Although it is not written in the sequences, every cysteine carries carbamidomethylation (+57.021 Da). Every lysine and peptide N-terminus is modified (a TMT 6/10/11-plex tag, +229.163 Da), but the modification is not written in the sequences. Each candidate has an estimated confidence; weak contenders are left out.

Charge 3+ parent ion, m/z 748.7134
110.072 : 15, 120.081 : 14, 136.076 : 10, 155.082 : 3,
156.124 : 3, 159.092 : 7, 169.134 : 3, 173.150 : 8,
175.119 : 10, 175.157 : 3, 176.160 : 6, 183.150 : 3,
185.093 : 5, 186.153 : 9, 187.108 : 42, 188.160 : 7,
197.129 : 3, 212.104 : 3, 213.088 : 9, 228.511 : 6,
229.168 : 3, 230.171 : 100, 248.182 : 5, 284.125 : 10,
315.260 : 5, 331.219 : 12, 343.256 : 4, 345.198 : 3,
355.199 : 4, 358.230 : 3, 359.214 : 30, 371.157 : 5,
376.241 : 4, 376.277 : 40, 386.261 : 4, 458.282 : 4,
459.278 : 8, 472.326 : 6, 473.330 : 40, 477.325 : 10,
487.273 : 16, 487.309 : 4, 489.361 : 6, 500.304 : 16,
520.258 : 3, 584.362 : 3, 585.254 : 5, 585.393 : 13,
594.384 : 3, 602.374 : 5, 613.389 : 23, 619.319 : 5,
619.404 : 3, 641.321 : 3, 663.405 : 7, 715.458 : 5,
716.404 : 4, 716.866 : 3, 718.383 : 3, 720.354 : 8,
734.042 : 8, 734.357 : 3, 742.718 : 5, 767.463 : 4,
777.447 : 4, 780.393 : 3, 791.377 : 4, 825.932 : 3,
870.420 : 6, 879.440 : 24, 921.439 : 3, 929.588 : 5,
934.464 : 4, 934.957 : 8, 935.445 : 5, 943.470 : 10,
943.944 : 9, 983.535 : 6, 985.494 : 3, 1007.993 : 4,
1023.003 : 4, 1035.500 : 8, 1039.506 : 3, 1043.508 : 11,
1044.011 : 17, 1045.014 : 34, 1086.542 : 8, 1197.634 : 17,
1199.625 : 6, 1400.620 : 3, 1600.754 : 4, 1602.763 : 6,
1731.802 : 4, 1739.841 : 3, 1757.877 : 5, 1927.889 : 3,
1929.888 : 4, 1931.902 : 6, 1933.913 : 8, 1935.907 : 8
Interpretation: EQPTCSLITGENWTK + a sodium ion in place of a proton (+21.982 Da) (site open) (fairly confident)
Source protein: Phosphatidyl-N-methylethanolamine N-methyltransferase (OPI3, P05375)
Organism: Saccharomyces cerevisiae
Neutral mass: 2243.118 Da
Fragment matches:
ion	m/z
imm(W)	159.092
tag ion	230.171
a(1)	331.219
b(1)	359.214
y(1)	376.277
a(2)	459.278
y(2)	477.325
b(2)	487.273
y(3)	663.405
prec-H2O(3+)	742.718
y(4)	777.447
y(11)(2+)	780.393
y(13)(2+)	879.440
y(14)-H2O(2+)	934.464
y(14)-NH3(2+)	934.957
y(14)(2+)	943.470
y(6)	985.494
y(7)	1086.542
y(8)	1199.625
y(13)	1757.877

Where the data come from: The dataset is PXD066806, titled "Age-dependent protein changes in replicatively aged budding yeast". Derived from Saccharomyces cerevisiae. Conditions of this sample: strain: BY4743 (diploid); material: isolated nuclei. The digesting enzyme was trypsin. Data were collected on Q Exactive.